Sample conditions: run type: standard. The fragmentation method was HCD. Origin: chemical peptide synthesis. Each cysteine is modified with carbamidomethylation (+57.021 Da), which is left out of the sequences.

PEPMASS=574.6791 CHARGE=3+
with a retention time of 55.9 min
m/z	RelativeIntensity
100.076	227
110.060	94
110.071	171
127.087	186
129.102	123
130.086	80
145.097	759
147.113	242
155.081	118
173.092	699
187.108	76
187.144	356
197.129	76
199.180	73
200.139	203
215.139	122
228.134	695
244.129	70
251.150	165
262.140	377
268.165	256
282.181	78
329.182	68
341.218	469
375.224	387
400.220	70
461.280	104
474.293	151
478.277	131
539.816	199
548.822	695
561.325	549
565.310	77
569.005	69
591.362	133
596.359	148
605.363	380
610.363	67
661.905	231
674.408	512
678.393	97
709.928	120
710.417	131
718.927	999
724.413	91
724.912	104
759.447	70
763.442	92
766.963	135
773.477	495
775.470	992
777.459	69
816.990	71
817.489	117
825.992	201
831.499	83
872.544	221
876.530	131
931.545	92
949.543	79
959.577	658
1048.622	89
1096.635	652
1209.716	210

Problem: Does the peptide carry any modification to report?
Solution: No, none to report.

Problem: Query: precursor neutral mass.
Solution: Neutral mass: 1721.015 Da; formula: (m/z − 1.00728) × 3.

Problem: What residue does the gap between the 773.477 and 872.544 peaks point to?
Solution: Peak-to-peak difference 99.067; matches valine (V), residue mass 99.068.

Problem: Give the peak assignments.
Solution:
  110.071 H immonium
  129.102 y1-H2O
  130.086 y1-NH3
  145.097 a2
  147.113 y1
  155.081 b2-H2O
  173.092 b2
  187.108 internal-SV
  187.144 internal-TL-CO
  197.129 internal-TL-H2O
  200.139 internal-LN-CO
  215.139 internal-TL
  228.134 internal-LN
  244.129 y2-H2O
  251.150 internal-IH
  262.140 y2
  268.165 b3-H2O
  329.182 internal-TLN
  341.218 internal-LNI
  375.224 y3
  400.220 b4
  474.293 y4
  478.277 internal-NIIH
  539.816 y10-H2O^2
  548.822 y10^2
  561.325 y5
  569.005 prec-NH3^3
  596.359 y11-H2O^2
  605.363 y11^2
  661.905 y12^2
  674.408 y6
  709.928 y13-H2O^2
  710.417 y13-NH3^2
  718.927 y13^2
  763.442 b7
  766.963 y14-NH3^2
  773.477 y7
  775.470 y14^2
  816.990 y15-H2O^2
  817.489 y15-H2O^2+i
  825.992 y15^2
  872.544 y8
  949.543 b9
  959.577 y9
  1048.622 b10
  1096.635 y10
  1209.716 y11

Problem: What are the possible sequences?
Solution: ATLNIIHSVVLSVLDK
Estimated probability: 0.99

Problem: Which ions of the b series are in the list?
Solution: b2, b4, b7, b9 and b10.

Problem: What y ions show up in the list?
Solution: y1, y2, y3, y4, y5, y6, y7, y8, y9, y10, y11, y12, y13, y14 and y15.

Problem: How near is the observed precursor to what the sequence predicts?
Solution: From the calculated m/z, 574.6769, an error of +3.9 ppm follows.

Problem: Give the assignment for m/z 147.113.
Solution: The ion observed at m/z 147.113 is y1. It represents the last residue (K), charge 1+.